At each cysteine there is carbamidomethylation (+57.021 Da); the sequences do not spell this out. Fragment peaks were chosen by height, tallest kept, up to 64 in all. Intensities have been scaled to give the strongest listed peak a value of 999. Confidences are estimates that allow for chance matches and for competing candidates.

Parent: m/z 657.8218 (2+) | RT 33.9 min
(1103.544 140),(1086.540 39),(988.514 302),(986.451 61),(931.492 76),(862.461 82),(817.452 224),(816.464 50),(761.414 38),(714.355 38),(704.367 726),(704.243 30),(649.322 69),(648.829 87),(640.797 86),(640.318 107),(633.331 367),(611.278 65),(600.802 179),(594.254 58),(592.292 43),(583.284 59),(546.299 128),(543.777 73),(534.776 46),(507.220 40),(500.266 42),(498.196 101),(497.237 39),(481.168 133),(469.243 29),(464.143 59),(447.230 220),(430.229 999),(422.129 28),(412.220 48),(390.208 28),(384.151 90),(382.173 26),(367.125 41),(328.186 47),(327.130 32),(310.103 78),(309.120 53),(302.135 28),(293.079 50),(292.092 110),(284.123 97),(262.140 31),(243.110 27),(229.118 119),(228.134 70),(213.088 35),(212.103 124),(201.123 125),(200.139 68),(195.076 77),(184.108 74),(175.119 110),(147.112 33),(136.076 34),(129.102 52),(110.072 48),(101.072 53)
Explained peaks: 101.072 (imm. Q), 175.119 (y1), 184.108 (a2), 195.076 (b2-17), 200.139 (NI-28 internal), 212.103 (b2), 213.088 (PD internal), 228.134 (NI internal), 309.120 (b3-18), 310.103 (b3-17), 327.130 (b3), 367.125 (b4-17), 384.151 (b4), 390.208 (y3), 447.230 (y4), 481.168 (b5-17), 497.237 (PDGNI internal), 498.196 (b5), 546.299 (y5), 583.284 (a6), 592.292 (y12-17^2), 594.254 (b6-17), 600.802 (y12^2), 611.278 (b6), 633.331 (y6), 704.367 (y7), 817.452 (y8), 931.492 (y9), 988.514 (y10), 1103.544 (y11)
Possible sequences: {"NPDGNIASVGQSR": "very high"}
Molecular formula: C52H87N19O21
Monoisotopic mass: 1313.6324 Da
Mass error: -2.5 ppm
Intensity explained: 57%
Bonds covered: 11 of 12
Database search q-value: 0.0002
Stretches of unproven order: Q11-S12

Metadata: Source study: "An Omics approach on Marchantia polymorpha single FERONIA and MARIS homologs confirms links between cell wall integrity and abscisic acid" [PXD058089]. Taxon: Marchantia polymorpha. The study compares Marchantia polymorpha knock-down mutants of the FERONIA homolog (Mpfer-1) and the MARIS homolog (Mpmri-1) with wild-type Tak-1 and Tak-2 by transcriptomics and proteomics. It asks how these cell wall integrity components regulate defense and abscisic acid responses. Sample conditions: run type: fraction series; material: thallus with rhizoids; pooled conditions: Tak-1, Tak-2, Mpfer-1, Mpmri-1; extract: strong cation exchange fractionation; fraction: SCX fraction 5. Enzyme used for proteolysis: trypsin. Acquired on Q Exactive Plus with HCD.